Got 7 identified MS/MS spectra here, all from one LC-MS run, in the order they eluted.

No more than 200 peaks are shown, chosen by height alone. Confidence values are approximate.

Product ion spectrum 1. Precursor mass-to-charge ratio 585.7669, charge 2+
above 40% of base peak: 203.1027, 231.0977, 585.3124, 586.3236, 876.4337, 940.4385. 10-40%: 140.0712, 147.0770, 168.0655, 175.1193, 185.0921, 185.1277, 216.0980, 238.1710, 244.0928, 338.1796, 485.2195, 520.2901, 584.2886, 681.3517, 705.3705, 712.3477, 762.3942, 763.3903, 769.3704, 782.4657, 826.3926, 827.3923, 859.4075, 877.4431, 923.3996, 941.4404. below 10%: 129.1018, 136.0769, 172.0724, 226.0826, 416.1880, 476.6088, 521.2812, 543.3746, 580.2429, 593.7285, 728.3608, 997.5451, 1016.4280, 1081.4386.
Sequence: TENGGQVM[+15.9949]YR
Conf.: 0.99
Error: +4.9 ppm
Fragment assignments: 136.0769 -> immonium Y, 172.0724 -> int. NG, 175.1193 -> y1, 203.1027 -> a2, 216.0980 -> int. EN-CO, 226.0826 -> int. EN-H2O, 231.0977 -> b2, 244.0928 -> int. EN, 338.1796 -> y2, 485.2195 -> y3, 520.2901 -> y4-CH4SO, 705.3705 -> y6-CH4SO, 712.3477 -> y5, 762.3942 -> y7-CH4SO, 769.3704 -> y6, 826.3926 -> y7, 827.3923 -> y7 13C, 876.4337 -> y8-CH4SO, 877.4431 -> y8-CH4SO 13C, 923.3996 -> y8-NH3, 940.4385 -> y8, 941.4404 -> y8 13C

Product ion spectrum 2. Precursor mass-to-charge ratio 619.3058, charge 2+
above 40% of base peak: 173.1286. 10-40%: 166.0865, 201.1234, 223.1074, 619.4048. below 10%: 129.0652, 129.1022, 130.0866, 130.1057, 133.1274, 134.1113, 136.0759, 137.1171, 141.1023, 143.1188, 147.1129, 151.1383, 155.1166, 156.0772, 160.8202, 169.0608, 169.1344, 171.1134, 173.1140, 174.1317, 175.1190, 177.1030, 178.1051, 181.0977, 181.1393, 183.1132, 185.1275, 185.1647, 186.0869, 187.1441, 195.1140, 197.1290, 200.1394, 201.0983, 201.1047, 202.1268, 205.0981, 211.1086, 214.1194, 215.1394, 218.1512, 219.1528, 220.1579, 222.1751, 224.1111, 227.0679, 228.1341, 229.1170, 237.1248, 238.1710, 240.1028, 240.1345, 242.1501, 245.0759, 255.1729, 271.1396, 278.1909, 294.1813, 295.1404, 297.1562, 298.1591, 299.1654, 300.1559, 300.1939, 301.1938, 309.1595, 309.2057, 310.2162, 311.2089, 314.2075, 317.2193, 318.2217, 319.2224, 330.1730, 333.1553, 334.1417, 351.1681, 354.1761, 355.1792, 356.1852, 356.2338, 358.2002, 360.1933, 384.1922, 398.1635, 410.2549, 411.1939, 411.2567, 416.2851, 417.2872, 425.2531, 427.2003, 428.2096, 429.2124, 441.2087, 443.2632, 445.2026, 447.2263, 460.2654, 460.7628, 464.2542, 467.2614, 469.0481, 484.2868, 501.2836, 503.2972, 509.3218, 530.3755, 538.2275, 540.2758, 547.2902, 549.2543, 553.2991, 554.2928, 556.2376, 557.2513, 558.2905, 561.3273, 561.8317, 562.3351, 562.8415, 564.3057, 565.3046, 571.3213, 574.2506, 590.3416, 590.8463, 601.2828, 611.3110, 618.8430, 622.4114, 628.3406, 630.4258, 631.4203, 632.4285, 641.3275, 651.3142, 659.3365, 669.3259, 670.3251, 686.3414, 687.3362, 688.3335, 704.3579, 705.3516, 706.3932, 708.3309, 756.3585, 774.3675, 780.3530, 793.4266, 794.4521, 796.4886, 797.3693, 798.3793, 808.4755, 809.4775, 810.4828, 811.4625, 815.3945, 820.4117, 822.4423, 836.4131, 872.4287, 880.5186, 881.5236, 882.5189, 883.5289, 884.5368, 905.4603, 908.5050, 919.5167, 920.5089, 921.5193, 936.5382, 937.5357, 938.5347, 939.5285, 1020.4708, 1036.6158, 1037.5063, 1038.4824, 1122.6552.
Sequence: TVEDSK[+114.0429]LQGF
Conf.: 0.95
Error: -1.3 ppm
Fragment assignments: 166.0865 -> y1, 173.1286 -> a2, 174.1317 -> a2 13C, 183.1132 -> b2-H2O, 186.0869 -> int. QG, 201.1234 -> b2, 202.1268 -> b2 13C, 205.0981 -> y2-H2O, 223.1074 -> y2, 224.1111 -> y2 13C, 227.0679 -> int. ED-H2O, 242.1501 -> int. LQ, 245.0759 -> int. ED, 330.1730 -> b3, 333.1553 -> y3-H2O, 334.1417 -> y3-NH3, 351.1681 -> y3, 356.2338 -> int. K[+114.0429]L, 425.2531 -> int. SK[+114.0429]L-H2O, 443.2632 -> int. SK[+114.0429]L, 445.2026 -> b4, 447.2263 -> y4-NH3, 464.2542 -> y4, 484.2868 -> int. K[+114.0429]LQ, 558.2905 -> int. DSK[+114.0429]L, 571.3213 -> int. SK[+114.0429]LQ, 574.2506 -> int. EDSK[+114.0429], 706.3932 -> y5, 756.3585 -> b6-H2O, 774.3675 -> b6, 793.4266 -> y6, 1020.4708 -> y8-NH3, 1037.5063 -> y8

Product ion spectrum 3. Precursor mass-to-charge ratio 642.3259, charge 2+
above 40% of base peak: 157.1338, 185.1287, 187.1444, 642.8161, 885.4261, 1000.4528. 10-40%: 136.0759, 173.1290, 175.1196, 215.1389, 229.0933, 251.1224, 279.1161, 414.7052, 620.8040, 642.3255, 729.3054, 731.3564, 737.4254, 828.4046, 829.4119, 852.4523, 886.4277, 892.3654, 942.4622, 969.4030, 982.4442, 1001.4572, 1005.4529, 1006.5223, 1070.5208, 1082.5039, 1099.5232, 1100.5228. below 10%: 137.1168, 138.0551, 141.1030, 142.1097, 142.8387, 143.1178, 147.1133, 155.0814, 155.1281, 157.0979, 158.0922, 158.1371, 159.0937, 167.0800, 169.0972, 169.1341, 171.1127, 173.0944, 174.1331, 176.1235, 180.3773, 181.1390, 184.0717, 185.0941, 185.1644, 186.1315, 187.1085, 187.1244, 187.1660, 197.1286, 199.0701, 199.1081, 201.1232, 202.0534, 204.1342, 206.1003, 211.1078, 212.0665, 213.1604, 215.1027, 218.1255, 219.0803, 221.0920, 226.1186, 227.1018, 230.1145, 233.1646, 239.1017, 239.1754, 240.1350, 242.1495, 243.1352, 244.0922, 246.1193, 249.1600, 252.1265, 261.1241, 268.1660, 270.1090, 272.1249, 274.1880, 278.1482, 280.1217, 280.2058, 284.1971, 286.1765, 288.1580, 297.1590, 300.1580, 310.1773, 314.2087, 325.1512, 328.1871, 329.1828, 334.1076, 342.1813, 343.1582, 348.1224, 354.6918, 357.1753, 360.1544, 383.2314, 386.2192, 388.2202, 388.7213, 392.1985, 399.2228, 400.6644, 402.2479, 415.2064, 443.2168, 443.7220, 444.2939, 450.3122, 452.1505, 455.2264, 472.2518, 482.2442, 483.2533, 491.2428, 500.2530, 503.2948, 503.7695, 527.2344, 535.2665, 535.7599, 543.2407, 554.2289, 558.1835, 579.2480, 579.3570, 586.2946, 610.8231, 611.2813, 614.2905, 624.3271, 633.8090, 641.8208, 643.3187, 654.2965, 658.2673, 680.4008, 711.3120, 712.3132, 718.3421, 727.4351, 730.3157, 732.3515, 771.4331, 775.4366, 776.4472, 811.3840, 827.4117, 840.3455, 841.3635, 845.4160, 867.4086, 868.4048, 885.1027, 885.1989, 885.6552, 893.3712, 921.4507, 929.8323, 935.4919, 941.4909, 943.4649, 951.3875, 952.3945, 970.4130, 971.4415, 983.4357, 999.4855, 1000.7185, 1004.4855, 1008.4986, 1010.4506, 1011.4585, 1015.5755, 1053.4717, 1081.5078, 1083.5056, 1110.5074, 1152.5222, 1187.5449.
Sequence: ALVDGPC[+125.0477]TQVR
Conf.: 0.90
Fragment assignments: 155.0814 -> int. GP, 157.1338 -> a2, 158.0922 -> y1-NH3, 158.1371 -> a2 13C, 175.1196 -> y1, 176.1235 -> y1 13C, 185.1287 -> b2, 185.1644 -> int. LV-CO, 186.1315 -> b2 13C, 187.1085 -> int. VD-CO, 213.1604 -> int. LV, 215.1027 -> int. VD, 230.1145 -> int. TQ, 270.1090 -> int. DGP, 272.1249 -> int. VDG, 274.1880 -> y2, 284.1971 -> b3, 328.1871 -> int. LVD, 329.1828 -> int. TQV, 357.1753 -> y5-H2O^2+, 399.2228 -> b4, 402.2479 -> y3, 414.7052 -> y6^2+, 415.2064 -> y6^2+ 13C, 443.2168 -> y7^2+, 443.7220 -> y7^2+ 13C, 503.2948 -> y4, 633.8090 -> p-NH3^2+, 642.3255 -> p^2+, 654.2965 -> int. PC[+125.0477]TQV, 731.3564 -> y5, 811.3840 -> y6-NH3, 828.4046 -> y6, 829.4119 -> y6 13C, 867.4086 -> y7-H2O, 868.4048 -> y7-NH3, 885.4261 -> y7, 886.4277 -> y7 13C, 982.4442 -> y8-H2O, 983.4357 -> y8-NH3, 1000.4528 -> y8, 1001.4572 -> y8 13C, 1081.5078 -> y9-H2O, 1082.5039 -> y9-NH3, 1083.5056 -> y9-NH3 13C, 1099.5232 -> y9, 1100.5228 -> y9 13C

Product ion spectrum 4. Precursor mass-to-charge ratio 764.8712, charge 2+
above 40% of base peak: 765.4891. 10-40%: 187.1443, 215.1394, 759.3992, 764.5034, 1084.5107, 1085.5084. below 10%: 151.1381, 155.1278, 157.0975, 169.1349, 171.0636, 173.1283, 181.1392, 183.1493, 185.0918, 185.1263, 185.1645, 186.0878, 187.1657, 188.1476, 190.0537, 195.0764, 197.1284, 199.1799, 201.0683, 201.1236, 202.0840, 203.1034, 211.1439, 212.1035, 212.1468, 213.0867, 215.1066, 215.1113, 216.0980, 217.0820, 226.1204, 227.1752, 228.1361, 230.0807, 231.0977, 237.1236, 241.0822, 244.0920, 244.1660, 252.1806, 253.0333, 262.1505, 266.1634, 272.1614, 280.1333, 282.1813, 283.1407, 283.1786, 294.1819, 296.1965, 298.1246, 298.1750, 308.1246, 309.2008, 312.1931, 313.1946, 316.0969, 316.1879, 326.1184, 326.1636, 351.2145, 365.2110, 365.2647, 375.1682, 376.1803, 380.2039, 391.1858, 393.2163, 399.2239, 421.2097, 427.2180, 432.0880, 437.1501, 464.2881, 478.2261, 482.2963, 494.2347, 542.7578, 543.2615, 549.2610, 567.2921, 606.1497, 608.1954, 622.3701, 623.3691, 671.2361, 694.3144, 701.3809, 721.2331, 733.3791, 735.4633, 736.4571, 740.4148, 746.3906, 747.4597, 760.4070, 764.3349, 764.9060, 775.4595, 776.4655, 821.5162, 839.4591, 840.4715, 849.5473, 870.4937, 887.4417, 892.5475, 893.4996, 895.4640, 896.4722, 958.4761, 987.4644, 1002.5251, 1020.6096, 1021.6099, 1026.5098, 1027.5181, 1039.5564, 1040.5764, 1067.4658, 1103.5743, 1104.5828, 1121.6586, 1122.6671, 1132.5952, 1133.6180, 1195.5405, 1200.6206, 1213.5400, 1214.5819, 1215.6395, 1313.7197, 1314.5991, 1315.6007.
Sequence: TLTEPC[+125.0477]PLASESR
Conf.: 0.90
Fragment assignments: 187.1443 -> a2, 188.1476 -> a2 13C, 197.1284 -> b2-H2O, 215.1394 -> b2, 262.1505 -> y2, 272.1614 -> int. LAS, 282.1813 -> int. PLA, 298.1750 -> b3-H2O, 316.1879 -> b3, 380.2039 -> y7^2+, 427.2180 -> b4-H2O, 478.2261 -> y4, 494.2347 -> y8^2+, 542.7578 -> y9^2+, 543.2615 -> y9^2+ 13C, 549.2610 -> y5, 759.3992 -> y7, 760.4070 -> y7 13C, 987.4644 -> y8, 1084.5107 -> y9, 1085.5084 -> y9 13C, 1195.5405 -> y10-H2O, 1213.5400 -> y10, 1314.5991 -> y11, 1315.6007 -> y11 13C

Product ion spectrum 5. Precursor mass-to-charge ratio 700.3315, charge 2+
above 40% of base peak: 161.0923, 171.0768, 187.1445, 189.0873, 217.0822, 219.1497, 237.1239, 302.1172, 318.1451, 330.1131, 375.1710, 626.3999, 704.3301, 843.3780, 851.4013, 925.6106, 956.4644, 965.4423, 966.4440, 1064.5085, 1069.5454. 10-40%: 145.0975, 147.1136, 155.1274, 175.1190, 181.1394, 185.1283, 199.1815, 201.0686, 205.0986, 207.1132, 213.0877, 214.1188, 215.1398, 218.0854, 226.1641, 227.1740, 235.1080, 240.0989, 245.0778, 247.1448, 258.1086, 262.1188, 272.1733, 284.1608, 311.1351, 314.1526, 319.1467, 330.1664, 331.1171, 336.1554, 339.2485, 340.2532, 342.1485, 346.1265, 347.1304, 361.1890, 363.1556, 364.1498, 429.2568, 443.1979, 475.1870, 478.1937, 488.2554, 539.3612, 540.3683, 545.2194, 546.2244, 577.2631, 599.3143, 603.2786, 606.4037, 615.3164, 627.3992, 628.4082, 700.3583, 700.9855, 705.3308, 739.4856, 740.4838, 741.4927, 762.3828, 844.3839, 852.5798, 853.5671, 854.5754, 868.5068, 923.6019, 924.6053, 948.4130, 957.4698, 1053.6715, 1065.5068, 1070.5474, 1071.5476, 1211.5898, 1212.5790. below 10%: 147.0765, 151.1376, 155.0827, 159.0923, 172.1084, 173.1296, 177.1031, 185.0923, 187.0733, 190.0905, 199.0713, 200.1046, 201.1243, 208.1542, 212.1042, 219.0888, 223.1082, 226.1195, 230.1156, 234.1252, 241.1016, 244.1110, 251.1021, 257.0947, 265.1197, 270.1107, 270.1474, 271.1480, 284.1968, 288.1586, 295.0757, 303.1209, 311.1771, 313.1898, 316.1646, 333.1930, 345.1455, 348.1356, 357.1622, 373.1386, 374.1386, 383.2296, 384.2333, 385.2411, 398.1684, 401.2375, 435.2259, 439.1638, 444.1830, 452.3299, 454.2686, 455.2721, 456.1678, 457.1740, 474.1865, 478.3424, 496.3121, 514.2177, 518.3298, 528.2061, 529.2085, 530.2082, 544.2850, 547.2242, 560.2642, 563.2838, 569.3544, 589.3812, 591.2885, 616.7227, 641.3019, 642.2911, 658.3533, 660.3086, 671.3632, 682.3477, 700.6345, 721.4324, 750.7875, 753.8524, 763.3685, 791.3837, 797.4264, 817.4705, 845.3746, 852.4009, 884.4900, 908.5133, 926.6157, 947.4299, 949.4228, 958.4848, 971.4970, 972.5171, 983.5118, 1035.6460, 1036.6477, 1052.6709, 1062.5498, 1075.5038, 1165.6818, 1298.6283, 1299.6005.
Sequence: TSFVNFTDIC[+125.0477]K
Conf.: 0.90
Fragment assignments: 147.1136 -> y1, 161.0923 -> a2, 171.0768 -> b2-H2O, 189.0873 -> b2, 190.0905 -> b2 13C, 318.1451 -> b3-H2O, 319.1467 -> b3-H2O 13C, 330.1664 -> int. TDI, 336.1554 -> b3, 357.1622 -> y2-H2O, 361.1890 -> int. FVN, 364.1498 -> int. FTD, 375.1710 -> y2, 435.2259 -> b4, 457.1740 -> int. DIC[+125.0477], 478.1937 -> int. NFTD, 488.2554 -> y3, 603.2786 -> y4, 641.3019 -> y10-NH3^2+, 704.3301 -> y5, 705.3308 -> y5 13C, 851.4013 -> y6, 852.4009 -> y6 13C, 947.4299 -> y7-H2O, 948.4130 -> y7-NH3, 949.4228 -> y7-NH3 13C, 965.4423 -> y7, 966.4440 -> y7 13C, 1064.5085 -> y8, 1065.5068 -> y8 13C, 1211.5898 -> y9, 1298.6283 -> y10

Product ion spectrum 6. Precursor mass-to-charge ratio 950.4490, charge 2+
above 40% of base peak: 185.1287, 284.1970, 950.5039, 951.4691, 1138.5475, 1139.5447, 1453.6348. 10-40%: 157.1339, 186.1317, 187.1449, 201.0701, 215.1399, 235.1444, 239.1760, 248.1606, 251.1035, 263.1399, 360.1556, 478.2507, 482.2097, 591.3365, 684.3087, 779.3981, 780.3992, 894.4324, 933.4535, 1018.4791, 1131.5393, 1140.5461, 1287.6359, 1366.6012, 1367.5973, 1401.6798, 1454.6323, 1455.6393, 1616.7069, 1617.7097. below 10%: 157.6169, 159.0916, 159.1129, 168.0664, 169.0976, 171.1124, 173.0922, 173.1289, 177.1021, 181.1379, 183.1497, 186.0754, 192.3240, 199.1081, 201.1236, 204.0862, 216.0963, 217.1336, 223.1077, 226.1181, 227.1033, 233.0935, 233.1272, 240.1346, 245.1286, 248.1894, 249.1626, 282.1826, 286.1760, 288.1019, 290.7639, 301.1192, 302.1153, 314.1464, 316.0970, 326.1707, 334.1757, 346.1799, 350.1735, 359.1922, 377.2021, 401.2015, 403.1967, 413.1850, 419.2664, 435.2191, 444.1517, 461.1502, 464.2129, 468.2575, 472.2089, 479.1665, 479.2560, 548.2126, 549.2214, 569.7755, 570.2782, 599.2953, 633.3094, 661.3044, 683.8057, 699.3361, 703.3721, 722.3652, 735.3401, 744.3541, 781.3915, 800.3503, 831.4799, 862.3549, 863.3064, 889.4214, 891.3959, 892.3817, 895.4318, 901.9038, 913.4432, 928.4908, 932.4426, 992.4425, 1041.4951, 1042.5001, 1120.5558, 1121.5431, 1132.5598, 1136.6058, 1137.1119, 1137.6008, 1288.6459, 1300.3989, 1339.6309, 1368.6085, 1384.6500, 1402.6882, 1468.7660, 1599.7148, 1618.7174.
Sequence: IAVYSC[+125.0477]PFDGMITETK
Conf.: 0.90
Fragment assignments: 157.1339 -> a2, 171.1124 -> int. AV, 185.1287 -> b2, 186.1317 -> b2 13C, 187.1449 -> int. IT-CO, 215.1399 -> int. IT, 217.1336 -> int. PF-CO, 223.1077 -> int. YS-CO, 233.0935 -> int. YS-H2O, 235.1444 -> int. VY-CO, 245.1286 -> int. PF, 248.1606 -> y2, 249.1626 -> y2 13C, 251.1035 -> int. YS, 263.1399 -> int. VY, 284.1970 -> b3, 288.1019 -> int. SC[+125.0477]-CO, 316.0970 -> int. SC[+125.0477], 334.1757 -> int. AVY, 346.1799 -> int. MIT, 350.1735 -> int. VYS, 359.1922 -> y3-H2O, 360.1556 -> int. PFD, 377.2021 -> y3, 478.2507 -> y4, 479.2560 -> y4 13C, 569.7755 -> y10^2+, 570.2782 -> y10^2+ 13C, 591.3365 -> y5, 661.3044 -> int. PFDGMI, 683.8057 -> y11^2+, 684.3087 -> y11^2+ 13C, 779.3981 -> y7, 780.3992 -> y7 13C, 894.4324 -> y8, 895.4318 -> y8 13C, 1041.4951 -> y9, 1042.5001 -> y9 13C, 1138.5475 -> y10, 1139.5447 -> y10 13C, 1140.5461 -> y10 13C2, 1366.6012 -> y11, 1367.5973 -> y11 13C, 1368.6085 -> y11 13C2, 1453.6348 -> y12, 1454.6323 -> y12 13C, 1455.6393 -> y12 13C2, 1616.7069 -> y13, 1617.7097 -> y13 13C, 1618.7174 -> y13 13C2

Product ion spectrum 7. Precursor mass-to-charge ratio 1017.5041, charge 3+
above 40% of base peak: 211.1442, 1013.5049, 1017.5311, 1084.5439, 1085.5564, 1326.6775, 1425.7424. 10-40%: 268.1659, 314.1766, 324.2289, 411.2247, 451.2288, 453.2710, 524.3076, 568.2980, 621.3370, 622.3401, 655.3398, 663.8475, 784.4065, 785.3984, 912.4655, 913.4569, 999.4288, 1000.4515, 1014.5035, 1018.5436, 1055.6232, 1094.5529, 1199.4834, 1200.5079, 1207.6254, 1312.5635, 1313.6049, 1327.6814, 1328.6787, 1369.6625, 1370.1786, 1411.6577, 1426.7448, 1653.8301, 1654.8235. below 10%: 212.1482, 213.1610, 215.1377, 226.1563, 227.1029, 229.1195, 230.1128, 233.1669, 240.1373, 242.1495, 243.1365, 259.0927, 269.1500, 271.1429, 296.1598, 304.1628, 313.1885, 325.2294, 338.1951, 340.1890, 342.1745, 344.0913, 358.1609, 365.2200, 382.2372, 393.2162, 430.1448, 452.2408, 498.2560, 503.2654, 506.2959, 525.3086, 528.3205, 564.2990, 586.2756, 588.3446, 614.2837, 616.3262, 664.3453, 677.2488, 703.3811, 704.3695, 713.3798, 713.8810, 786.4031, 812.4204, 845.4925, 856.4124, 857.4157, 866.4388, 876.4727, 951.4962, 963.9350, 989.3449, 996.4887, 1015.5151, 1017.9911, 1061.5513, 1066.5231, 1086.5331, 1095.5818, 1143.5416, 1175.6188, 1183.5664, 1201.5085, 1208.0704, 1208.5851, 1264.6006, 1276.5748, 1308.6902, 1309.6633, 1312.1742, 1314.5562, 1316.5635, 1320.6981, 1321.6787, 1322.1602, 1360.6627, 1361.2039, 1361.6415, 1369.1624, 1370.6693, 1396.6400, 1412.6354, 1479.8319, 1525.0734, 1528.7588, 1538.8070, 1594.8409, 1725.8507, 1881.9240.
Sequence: EALPLIEDSSNC[+125.0477]DIVK[+114.0429]ATQYGIFER
Conf.: 0.90
Fragment assignments: 211.1442 -> int. LP, 212.1482 -> int. LP 13C, 213.1610 -> int. IV, 215.1377 -> int. IE-CO, 229.1195 -> int. DI, 230.1128 -> int. TQ, 243.1365 -> int. IE, 296.1598 -> b3-H2O, 304.1628 -> y2, 314.1766 -> b3, 324.2289 -> int. LPL, 325.2294 -> int. LPL 13C, 344.0913 -> int. C[+125.0477]D, 358.1609 -> int. IED, 393.2162 -> b4-H2O, 411.2247 -> b4, 451.2288 -> y3, 453.2710 -> int. PLIE, 498.2560 -> y8-H2O^2+, 506.2959 -> b5-H2O, 524.3076 -> b5, 525.3086 -> b5 13C, 568.2980 -> int. PLIED, 621.3370 -> y5, 622.3401 -> y5 13C, 655.3398 -> y10-NH3^2+, 663.8475 -> y10^2+, 664.3453 -> y10^2+ 13C, 704.3695 -> y11-H2O^2+, 713.3798 -> y11^2+, 713.8810 -> y11^2+ 13C, 784.4065 -> y6, 912.4655 -> y7, 996.4887 -> y8-NH3, 1013.5049 -> y8, 1014.5035 -> y8 13C, 1015.5151 -> y8 13C2, 1066.5231 -> y9-H2O, 1084.5439 -> y9, 1085.5564 -> y9 13C, 1308.6902 -> y10-H2O, 1309.6633 -> y10-NH3, 1326.6775 -> y10, 1327.6814 -> y10 13C, 1328.6787 -> y10 13C2, 1360.6627 -> y22-NH3^2+, 1369.1624 -> y22^2+, 1369.6625 -> y22^2+ 13C, 1425.7424 -> y11, 1426.7448 -> y11 13C, 1538.8070 -> y12, 1881.9240 -> y14

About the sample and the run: Sample source (organism): Homo sapiens. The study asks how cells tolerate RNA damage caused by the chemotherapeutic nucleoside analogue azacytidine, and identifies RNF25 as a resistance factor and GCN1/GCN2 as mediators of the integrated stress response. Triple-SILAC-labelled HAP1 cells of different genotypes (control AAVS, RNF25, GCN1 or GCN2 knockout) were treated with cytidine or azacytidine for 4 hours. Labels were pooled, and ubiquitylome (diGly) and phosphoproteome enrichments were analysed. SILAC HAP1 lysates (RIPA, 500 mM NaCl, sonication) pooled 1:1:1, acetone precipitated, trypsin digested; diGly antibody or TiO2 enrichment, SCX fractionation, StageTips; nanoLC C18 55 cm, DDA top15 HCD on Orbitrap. The protein sample was treated with trypsin for digestion. Instrument used: Q Exactive Plus. Fragmentation used: HCD.